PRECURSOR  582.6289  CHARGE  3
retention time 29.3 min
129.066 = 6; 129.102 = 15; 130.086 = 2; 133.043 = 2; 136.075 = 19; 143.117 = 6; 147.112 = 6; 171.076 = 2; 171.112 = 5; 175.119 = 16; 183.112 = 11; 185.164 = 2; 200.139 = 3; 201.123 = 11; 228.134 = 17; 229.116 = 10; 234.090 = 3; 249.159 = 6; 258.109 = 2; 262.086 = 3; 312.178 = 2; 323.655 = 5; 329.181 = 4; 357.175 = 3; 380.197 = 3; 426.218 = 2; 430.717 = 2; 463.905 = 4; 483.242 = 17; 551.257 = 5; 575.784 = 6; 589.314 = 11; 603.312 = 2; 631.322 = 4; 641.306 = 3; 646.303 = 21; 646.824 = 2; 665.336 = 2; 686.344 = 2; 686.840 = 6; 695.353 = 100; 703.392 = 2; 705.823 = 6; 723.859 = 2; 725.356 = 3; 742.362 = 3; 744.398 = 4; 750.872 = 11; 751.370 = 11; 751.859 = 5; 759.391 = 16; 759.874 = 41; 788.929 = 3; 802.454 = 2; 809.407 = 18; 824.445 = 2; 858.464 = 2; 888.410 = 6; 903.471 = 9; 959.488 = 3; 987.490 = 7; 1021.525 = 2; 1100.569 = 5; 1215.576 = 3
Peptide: GAVEPDRYVLYGNHR (almost certain)
Mods: none | Formula: C77H116N24O23 | Organism: Homo sapiens | Neutral mass: 1744.865 Da | Order taken from the database: G1-A2
Annotated peaks: b2 129.066 | imm Y 136.075 | AV-CO internal 143.117 | AV internal 171.112 | y1 175.119 | a3 200.139 | VE-CO internal 201.123 | b3 228.134 | VE internal 229.116 | y2 312.178 | y5^2 323.655 | a4 329.181 | b4 357.175 | y6^2 380.197 | y3 426.218 | y4 483.242 | y9^2 589.314 | PDRYV internal 631.322 | y5 646.303 | y10^2 646.824 | y11-H2O^2 686.344 | y11-NH3^2 686.840 | y11^2 695.353 | b7 725.356 | y6-NH3 742.362 | PDRYVL internal 744.398 | y12-H2O^2 750.872 | y12-H2O^2 isotope 751.370 | y6 759.391 | y12^2 759.874 | y13^2 809.407 | y7 858.464 | b8 888.410 | a9 959.488 | b9 987.490 | y8 1021.525 | b10 1100.569

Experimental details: Enzymatic digestion was performed using trypsin.